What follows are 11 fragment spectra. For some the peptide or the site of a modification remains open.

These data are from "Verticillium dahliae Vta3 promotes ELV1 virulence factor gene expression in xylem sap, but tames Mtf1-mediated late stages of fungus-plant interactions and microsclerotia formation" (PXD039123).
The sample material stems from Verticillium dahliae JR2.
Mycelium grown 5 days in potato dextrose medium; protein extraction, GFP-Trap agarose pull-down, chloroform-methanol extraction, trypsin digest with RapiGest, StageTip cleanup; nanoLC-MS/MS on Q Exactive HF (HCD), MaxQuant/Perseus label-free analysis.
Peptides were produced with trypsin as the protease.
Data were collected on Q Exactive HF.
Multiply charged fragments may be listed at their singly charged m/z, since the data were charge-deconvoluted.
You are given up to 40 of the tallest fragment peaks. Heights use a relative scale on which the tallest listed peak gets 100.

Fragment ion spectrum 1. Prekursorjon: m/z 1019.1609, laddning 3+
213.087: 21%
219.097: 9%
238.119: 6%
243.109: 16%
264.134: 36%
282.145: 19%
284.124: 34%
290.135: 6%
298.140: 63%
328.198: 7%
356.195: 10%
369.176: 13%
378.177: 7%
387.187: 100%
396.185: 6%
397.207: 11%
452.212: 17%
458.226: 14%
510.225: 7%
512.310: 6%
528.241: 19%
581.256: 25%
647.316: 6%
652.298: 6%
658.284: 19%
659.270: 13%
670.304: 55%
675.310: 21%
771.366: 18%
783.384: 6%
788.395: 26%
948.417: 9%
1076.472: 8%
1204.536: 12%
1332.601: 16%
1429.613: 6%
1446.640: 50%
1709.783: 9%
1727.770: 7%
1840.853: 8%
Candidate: (+57.02)-AGGLGDFIC(+57.02)QQQNPTTIVIDSLPDAPAEA
Reliability: low
Other candidates: n/a
Ions assigned: 213.087 int. PD, 219.097 y2, 243.109 b3, 284.124 int. PDA, 290.135 y3, 298.140 int. PAE, 328.198 a4, 356.195 b4, 369.176 y4-H2O, 387.187 y4, 397.207 int. LPDA, 452.212 int. PDAPA, 458.226 y5, 510.225 b6-H2O, 512.310 int. PTTIV, 528.241 b6, 581.256 int. PDAPAE, 647.316 a7, 652.298 y7-H2O, 670.304 y7, 675.310 b7, 783.384 y8, 788.395 b8, 948.417 b9, 1076.472 b10, 1204.536 b11, 1332.601 b12, 1429.613 b13-NH3, 1446.640 b13, 1727.770 b16-H2O, 1840.853 b17-H2O

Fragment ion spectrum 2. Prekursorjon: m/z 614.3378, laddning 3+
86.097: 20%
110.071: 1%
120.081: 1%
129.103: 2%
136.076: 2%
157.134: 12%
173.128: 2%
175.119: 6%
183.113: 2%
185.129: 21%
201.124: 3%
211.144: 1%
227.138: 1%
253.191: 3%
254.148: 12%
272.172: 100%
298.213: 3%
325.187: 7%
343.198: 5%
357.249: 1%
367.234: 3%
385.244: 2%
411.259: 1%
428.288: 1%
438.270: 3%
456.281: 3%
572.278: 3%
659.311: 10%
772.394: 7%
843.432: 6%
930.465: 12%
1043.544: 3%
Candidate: DPKNRLALSALSNADPR selected as M+3
Reliability: very high
Other candidates: n/a
Ions assigned: 86.097 L/I immonium, 157.134 int. LA-CO, 173.128 int. LS-CO, 175.119 y1, 183.113 int. LS-H2O, 185.129 int. LA, 201.124 int. LS, 272.172 y2, 298.213 int. LAL, 343.198 int. ALSA, 385.244 int. LALS, 572.278 y5, 659.311 y6, 772.394 y7, 843.432 y8, 930.465 y9, 1043.544 y10

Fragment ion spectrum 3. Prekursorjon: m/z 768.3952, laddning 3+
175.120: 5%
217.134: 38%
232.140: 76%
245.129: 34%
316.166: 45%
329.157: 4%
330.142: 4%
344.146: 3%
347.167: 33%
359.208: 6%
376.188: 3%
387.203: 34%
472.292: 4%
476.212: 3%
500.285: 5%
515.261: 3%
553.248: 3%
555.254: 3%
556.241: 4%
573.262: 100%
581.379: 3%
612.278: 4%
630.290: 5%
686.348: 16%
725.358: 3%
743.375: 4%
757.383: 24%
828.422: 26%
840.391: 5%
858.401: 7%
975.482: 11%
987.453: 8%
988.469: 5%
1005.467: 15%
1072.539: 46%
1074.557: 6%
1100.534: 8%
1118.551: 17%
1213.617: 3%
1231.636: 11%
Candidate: TGLGWDLDFIIPFAAIPEN(+0.98)GR
Reliability: very high
Other candidates: n/a
Ions assigned: 175.120 y1, 217.134 int. PF-CO, 232.140 y2, 245.129 int. PF, 316.166 int. PFA, 329.157 y3-H2O, 330.142 y3-NH3, 344.146 int. DLD, 347.167 y3, 376.188 int. LDF, 387.203 int. PFAA, 476.212 y4, 500.285 int. PFAAI, 515.261 b5, 555.254 y5-H2O, 556.241 y5-NH3, 573.262 y5, 612.278 b6-H2O, 630.290 b6, 686.348 y6, 725.358 b7-H2O, 743.375 b7, 757.383 y7, 828.422 y8, 840.391 b8-H2O, 858.401 b8, 975.482 y9, 987.453 b9-H2O, 1005.467 b9, 1072.539 y10, 1100.534 b10-H2O, 1118.551 b10, 1213.617 b11-H2O, 1231.636 b11

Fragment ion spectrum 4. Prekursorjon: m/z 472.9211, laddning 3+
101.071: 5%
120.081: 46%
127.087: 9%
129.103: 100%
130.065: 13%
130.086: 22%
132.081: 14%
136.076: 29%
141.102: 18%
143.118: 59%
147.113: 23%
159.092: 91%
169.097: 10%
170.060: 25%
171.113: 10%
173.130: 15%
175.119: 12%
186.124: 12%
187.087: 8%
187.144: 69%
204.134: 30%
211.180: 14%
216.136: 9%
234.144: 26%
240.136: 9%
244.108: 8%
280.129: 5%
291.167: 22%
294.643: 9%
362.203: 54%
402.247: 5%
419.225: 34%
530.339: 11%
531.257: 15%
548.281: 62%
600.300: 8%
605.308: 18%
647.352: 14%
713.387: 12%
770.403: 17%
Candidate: GIEK(+57.02)DGLVWGASK
Reliability: low
Other candidates: GIE(+57.02)KDGLVWGASK - very low; GIEKD(+57.02)GLVWGASK - very low; (+57.02)-GIEKDGLVWGASK - very low
The peaks do not settle the modification site.
Ions assigned (top candidate): 129.103 y1-H2O, 130.086 y1-NH3, 143.118 a2, 147.113 y1, 159.092 W immonium, 171.113 b2, 216.136 y2-H2O, 234.144 y2, 244.108 int. WG, 362.203 y4, 531.257 y5-NH3, 548.281 y5, 600.300 b5, 647.352 y6, 770.403 b7

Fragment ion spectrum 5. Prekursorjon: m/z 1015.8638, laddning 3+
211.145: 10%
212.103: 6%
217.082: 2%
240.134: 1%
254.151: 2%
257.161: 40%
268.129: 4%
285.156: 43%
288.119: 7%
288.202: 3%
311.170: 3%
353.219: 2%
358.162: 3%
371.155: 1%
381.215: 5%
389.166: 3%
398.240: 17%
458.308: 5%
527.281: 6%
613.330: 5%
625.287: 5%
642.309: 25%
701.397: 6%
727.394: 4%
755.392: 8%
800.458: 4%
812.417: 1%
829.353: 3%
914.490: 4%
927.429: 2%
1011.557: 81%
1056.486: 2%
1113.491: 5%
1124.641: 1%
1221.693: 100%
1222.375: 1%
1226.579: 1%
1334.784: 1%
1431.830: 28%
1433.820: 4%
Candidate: (+57.02)-NLIEDIGDEGITADTPIPIPNVNEAVLR
Reliability: moderate
Other candidates: n/a
Ions assigned: 211.145 int. PI, 212.103 int. PN, 217.082 int. DT, 257.161 a2, 268.129 b2-NH3, 285.156 b2, 288.119 int. TAD, 288.202 y2, 311.170 int. PNV, 358.162 int. IED, 381.215 b3-NH3, 389.166 int. TADT, 398.240 b3, 458.308 y4, 527.281 b4, 625.287 b5-NH3, 642.309 b5, 701.397 y6, 727.394 a6, 755.392 b6, 800.458 y7, 812.417 b7, 927.429 b8, 1011.557 y9, 1056.486 b9, 1113.491 b10, 1124.641 y10, 1221.693 y11, 1226.579 b11, 1334.784 y12, 1431.830 y13

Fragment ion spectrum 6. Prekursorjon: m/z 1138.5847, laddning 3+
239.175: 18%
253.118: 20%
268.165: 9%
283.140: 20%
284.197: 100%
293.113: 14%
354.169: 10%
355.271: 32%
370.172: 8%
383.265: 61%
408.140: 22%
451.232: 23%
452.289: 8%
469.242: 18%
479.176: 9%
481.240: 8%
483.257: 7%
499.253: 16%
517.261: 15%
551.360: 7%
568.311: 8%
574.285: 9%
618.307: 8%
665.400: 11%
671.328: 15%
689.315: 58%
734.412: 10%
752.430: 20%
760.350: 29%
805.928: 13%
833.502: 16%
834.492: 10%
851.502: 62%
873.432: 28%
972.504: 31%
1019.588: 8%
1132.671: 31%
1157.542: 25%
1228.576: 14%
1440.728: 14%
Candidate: VAIVPNASVPALYEDALVYETGSAITSSGALTAY
Reliability: high
Other candidates: n/a
Ions assigned: 253.118 y2, 268.165 int. VPA, 283.140 int. PNA, 284.197 b3, 293.113 int. YE, 354.169 y3, 355.271 a4, 370.172 int. PNAS, 383.265 b4, 408.140 int. YED, 469.242 int. PNASV, 479.176 int. YEDA, 574.285 int. PALYE, 665.400 b7, 689.315 int. PALYED, 734.412 b8-H2O, 752.430 b8, 851.502 b9, 1019.588 b11, 1132.671 b12

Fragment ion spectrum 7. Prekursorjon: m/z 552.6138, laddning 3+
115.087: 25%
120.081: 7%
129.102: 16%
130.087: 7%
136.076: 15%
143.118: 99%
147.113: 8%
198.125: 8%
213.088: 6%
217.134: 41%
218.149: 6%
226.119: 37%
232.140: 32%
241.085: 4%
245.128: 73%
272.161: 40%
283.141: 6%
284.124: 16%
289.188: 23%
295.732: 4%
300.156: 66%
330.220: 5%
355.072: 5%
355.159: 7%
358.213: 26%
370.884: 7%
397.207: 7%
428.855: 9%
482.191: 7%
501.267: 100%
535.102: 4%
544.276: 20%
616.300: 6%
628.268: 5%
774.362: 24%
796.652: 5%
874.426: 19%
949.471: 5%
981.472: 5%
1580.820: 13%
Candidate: (+57.02)-IEPFLPQGTDPDAAK
Reliability: moderate
Other candidates: n/a
Ions assigned: 120.081 F immonium, 129.102 y1-H2O, 130.087 y1-NH3, 143.118 a1, 147.113 y1, 198.125 int. PQ-CO, 213.088 int. DP, 217.134 int. PF-CO, 218.149 y2, 226.119 int. PQ, 245.128 int. PF, 272.161 a2, 283.141 int. PQG, 284.124 int. PDA, 289.188 y3, 300.156 b2, 355.159 int. PDAA, 358.213 int. PFL, 397.207 b3, 501.267 y5, 544.276 b4, 616.300 y6, 774.362 y8, 981.472 y10-H2O

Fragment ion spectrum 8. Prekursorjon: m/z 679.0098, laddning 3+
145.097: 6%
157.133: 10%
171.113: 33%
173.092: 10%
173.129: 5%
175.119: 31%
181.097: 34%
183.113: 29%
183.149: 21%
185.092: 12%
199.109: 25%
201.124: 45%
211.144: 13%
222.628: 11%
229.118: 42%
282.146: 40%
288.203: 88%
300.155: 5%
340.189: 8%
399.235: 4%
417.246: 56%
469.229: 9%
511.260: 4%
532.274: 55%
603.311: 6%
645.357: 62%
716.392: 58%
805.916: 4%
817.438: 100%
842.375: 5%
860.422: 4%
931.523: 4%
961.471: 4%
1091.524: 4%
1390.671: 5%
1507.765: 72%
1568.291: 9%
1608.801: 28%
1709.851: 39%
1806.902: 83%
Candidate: IDPTTPLEESITALDEIR, carrying a sodium ion in place of a proton (+21.982 Da) at an undetermined site
Reliability: high
Other candidates: n/a
Ions assigned: 145.097 int. TA-CO, 171.113 int. PT-CO, 173.092 int. TA, 175.119 y1, 181.097 int. PT-H2O, 183.149 int. PL-CO, 199.109 int. PT, 201.124 a2, 211.144 int. PL, 229.118 b2, 282.146 int. PTT-H2O, 288.203 y2, 300.155 int. PTT, 399.235 y3-H2O, 417.246 y3, 532.274 y4, 645.357 y5, 716.392 y6, 817.438 y7, 961.471 y17(2+), 1390.671 b13, 1507.765 y13, 1608.801 y14, 1709.851 y15, 1806.902 y16

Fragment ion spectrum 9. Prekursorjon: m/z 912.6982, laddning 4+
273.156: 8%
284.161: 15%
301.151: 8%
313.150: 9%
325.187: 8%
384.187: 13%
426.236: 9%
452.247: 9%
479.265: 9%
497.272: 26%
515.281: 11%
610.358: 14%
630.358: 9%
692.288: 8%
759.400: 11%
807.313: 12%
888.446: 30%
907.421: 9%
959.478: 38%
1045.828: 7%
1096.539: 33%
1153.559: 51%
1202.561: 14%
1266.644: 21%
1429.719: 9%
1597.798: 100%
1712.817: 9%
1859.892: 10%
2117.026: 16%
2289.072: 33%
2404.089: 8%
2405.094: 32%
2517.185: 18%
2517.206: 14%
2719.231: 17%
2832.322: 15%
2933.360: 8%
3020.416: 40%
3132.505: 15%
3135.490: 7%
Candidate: ATGATLLSTLSDLN(+0.98)GDEKFDPAYLGHAEEVVQER
Reliability: high
Other candidates: n/a
Ions assigned: 273.156 a4, 301.151 b4, 384.187 b5-H2O, 497.272 b6-H2O, 515.281 b6, 610.358 b7-H2O, 630.358 y5, 759.400 y6, 888.446 y7, 959.478 y8, 1096.539 y9, 1153.559 y10, 1202.561 y21(2+), 1266.644 y11, 1429.719 y12, 1597.798 y14, 1712.817 y15, 1859.892 y16, 2117.026 y18, 2289.072 y20, 2404.089 y21, 2517.185 y22, 2719.231 y24, 2832.322 y25, 2933.360 y26, 3020.416 y27

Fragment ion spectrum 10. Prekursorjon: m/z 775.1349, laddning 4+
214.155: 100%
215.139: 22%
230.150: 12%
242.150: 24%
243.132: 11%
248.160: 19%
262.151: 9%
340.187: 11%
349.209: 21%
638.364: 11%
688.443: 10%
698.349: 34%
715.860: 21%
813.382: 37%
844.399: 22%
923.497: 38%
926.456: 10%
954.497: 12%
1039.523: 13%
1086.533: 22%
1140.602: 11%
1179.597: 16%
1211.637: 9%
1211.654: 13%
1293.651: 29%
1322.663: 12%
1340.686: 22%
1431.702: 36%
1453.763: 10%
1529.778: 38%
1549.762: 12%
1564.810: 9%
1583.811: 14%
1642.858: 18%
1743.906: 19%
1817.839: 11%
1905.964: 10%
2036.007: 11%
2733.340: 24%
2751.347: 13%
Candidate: none found

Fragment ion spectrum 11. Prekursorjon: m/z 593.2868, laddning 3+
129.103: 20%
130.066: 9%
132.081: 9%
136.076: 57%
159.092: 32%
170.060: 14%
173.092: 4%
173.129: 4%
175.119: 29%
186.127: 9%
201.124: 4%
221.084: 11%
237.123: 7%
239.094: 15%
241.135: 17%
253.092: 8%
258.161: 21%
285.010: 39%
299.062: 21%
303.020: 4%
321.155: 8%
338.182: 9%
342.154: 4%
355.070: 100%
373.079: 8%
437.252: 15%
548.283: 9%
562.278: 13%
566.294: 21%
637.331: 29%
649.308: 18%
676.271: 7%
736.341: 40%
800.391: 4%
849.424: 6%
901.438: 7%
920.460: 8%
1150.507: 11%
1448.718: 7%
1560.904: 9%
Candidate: GGVDYRLDTYAEVYR selected as M+1
Reliability: high
Other candidates: n/a
Ions assigned: 136.076 Y immonium, 175.119 y1, 321.155 y2-NH3, 338.182 y2, 437.252 y3, 548.283 y4-H2O, 566.294 y4, 637.331 y5, 800.391 y6, 901.438 y7, 1448.718 y11